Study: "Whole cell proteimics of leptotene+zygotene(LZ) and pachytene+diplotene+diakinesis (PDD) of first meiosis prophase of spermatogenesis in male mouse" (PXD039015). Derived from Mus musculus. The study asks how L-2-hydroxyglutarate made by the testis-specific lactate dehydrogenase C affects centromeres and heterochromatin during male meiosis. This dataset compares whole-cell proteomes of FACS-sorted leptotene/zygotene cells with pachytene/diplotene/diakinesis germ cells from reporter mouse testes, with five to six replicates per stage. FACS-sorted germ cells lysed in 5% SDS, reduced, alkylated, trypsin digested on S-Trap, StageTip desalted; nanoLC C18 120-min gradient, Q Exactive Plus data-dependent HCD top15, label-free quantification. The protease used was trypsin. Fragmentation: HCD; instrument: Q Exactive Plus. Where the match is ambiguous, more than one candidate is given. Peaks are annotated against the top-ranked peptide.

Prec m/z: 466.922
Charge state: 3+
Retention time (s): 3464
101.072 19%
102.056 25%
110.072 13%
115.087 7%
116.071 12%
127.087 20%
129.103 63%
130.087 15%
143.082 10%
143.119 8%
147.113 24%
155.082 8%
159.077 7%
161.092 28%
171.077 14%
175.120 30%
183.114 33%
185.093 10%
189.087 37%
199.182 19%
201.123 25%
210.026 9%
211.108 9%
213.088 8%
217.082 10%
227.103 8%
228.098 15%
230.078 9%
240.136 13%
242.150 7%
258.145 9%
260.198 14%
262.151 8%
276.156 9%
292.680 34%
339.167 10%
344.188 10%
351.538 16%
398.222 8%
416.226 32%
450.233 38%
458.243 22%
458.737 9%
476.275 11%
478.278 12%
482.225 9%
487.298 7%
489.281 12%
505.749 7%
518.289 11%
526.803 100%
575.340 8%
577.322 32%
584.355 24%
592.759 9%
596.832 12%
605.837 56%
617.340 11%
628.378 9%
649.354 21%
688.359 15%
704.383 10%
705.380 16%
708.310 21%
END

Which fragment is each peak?
175.120 [y1]; 628.378 [y6]; 478.278 [y9(2+)]; 526.803 [y10(2+)]; 577.322 [y11(2+)]; 605.837 [y12(2+)]; 649.354 [y13(2+)]; 189.087 [b2]; 518.289 [y10-17(2+)]; 596.832 [y12-18(2+)]; 171.077 [b2-18]; 228.098 [b3-18]; 161.092 [a2]

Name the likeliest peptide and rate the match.
TSGTPGNRPGSVIR
Estimated probability: 0.99

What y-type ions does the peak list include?
y1, y6, y9, y10, y11, y12 and y13.

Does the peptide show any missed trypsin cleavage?
Missed cleavages: none.

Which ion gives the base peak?
m/z 526.803 corresponds to y10(2+), i.e. the last 10 residues (PGNRPGSVIR), charge 2+.

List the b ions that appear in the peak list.
b2.